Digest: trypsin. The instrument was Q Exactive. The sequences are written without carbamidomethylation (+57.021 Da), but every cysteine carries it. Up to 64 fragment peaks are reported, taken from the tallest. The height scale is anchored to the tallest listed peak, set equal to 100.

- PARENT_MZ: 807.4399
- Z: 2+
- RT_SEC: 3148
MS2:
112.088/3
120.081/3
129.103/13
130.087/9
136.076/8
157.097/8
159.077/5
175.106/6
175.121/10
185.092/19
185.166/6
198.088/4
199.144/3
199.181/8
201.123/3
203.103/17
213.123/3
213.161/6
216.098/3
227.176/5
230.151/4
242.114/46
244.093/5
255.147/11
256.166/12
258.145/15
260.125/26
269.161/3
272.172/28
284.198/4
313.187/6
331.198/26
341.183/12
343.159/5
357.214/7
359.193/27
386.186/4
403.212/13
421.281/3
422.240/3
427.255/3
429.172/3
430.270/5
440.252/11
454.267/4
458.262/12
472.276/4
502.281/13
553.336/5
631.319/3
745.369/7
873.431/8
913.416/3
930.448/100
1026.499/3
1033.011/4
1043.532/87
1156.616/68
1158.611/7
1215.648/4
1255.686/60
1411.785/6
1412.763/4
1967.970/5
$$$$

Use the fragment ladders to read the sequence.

Precursor: m/z 807.4399; charge: 2+; neutral mass: 1612.865 Da.

Starting from water plus a proton (19.018), the y series reads from the C-terminus:
y1 175.121: +156.103 = R
y2 272.172: +97.051 = P
y3 403.212: +131.040 = M
y4 502.281: +99.069 = V
y5 631.319: +129.038 = E
y6 745.369: +114.050 = N
y7 873.431: +128.062 = Q
y8 930.448: +57.017 = G
y9 1043.532: +113.084 = L/I
y10 1156.616: +113.084 = L/I
y11 1255.686: +99.070 = V
y? 1411.785: +156.099 = a gap that could be R, or G + V
What remains between the final y ion and the whole peptide (MH+)? 202.09 = a gap that could be A + M, or T + T

Series: b; read from: N-terminus; start: a proton (1.007):
b2 203.103: +202.096 = a gap that could be A + M, or T + T
b3 260.125: +57.022 = G
b4 359.193: +99.068 = V
b5 458.262: +99.069 = V

The steps fix [202.096 Da]GVVLLGQNEVMPR, where a mass stands for residues that they leave open. Mass does not tell L from I, so L stands for either.

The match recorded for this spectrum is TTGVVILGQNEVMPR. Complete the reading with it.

202.096 = TT (calculated 202.095)
Total: 1612.861 Da calculated, 1612.865 Da from the precursor.

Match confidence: confident
Interpreted peaks:
| m/z | ion |
|---|---|
| 175.121 | y1 |
| 272.172 | y2 |
| 403.212 | y3 |
| 502.281 | y4 |
| 631.319 | y5 |
| 745.369 | y6 |
| 873.431 | y7 |
| 930.448 | y8 |
| 1043.532 | y9 |
| 1156.616 | y10 |
| 1255.686 | y11 |
| 1411.785 | y13 |
| 203.103 | b2 |
| 260.125 | b3 |
| 359.193 | b4 |
| 458.262 | b5 |
| 255.147 | y2-NH3 |
| 386.186 | y3-NH3 |
| 913.416 | y8-NH3 |
| 1026.499 | y9-NH3 |
| 185.092 | b2-H2O |
| 242.114 | b3-H2O |
| 341.183 | b4-H2O |
| 440.252 | b5-H2O |
| 553.336 | b6-H2O |
| 175.106 | a2 |
| 331.198 | a4 |
| 430.270 | a5 |
| 129.103 | internal GV-CO |
| 157.097 | internal GV |
| 159.077 | internal TG |
| 185.166 | internal VI-CO |
| 199.144 | internal VV |
| 199.181 | internal IL-CO |
| 213.161 | internal VI |
| 216.098 | internal NE-CO |
| 227.176 | internal IL |
| 244.093 | internal NE |
| 256.166 | internal GVV |
| 258.145 | internal TGV |
| 284.198 | internal ILG |
| 343.159 | internal NEV |
| 357.214 | internal TGVV |
| 429.172 | internal GQNE |
| 112.088 | imm(R-NH3) |